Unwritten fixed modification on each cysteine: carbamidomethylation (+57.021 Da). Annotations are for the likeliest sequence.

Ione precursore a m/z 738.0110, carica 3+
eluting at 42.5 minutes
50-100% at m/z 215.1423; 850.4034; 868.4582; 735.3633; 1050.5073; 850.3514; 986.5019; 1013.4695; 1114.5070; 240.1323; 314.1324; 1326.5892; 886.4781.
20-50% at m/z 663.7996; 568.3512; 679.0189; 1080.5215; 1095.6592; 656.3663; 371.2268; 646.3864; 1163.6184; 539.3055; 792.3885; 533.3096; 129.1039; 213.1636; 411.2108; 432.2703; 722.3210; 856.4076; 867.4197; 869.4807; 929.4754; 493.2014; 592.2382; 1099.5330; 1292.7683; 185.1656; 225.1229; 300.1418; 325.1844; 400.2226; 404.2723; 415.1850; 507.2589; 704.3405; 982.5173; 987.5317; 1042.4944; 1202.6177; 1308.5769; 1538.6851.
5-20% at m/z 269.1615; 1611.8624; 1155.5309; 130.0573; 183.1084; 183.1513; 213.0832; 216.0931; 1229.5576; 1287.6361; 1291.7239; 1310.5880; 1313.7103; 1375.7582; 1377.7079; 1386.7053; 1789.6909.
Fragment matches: 404.2723 (y3), 533.3096 (y4), 735.3633 (y6), 850.4034 (y7), 1013.4695 (y8), 1114.5070 (y9), 1229.5576 (y10), 1326.5892 (y11), 663.7996 (y11 2+), 1538.6851 (y13), 886.4781 (b8), 129.1039 (y1-H2O), 1308.5769 (y11-H2O), 225.1229 (b2-H2O), 656.3663 (b6-H2O), 868.4582 (b8-H2O), 1080.5215 (b10-H2O), 215.1423 (a2)
First choice: ELGVKFPDPDTYDSDETRK (90%)
Chemical formula: C96H146N24O36
Monoisotopic mass: 2211.0332 Da
Precursor mass error: -9.9 ppm
Explained intensity: 36%
Bonds covered: 9 of 18
Residues whose order the peaks leave open: E1-F6, P7-D8, S14-D15, T17-K19

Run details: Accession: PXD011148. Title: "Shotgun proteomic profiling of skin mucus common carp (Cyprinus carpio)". Species sampled: Cyprinus carpio. Mucus solubilized in urea/thiourea/CHAPS lysis buffer, sonicated; 1D SDS-PAGE, silver staining, in-gel trypsin digestion; nano-LC on a 25 cm PepMap C18 column, TripleTOF 5600+ with IDA library runs and SWATH quantification. Conditions of this sample: material: skin mucus; treatment: non-exposed control; group: non-exposed control. Proteins were cut into peptides with trypsin. Tandem mass spectra were obtained on TripleTOF 5600.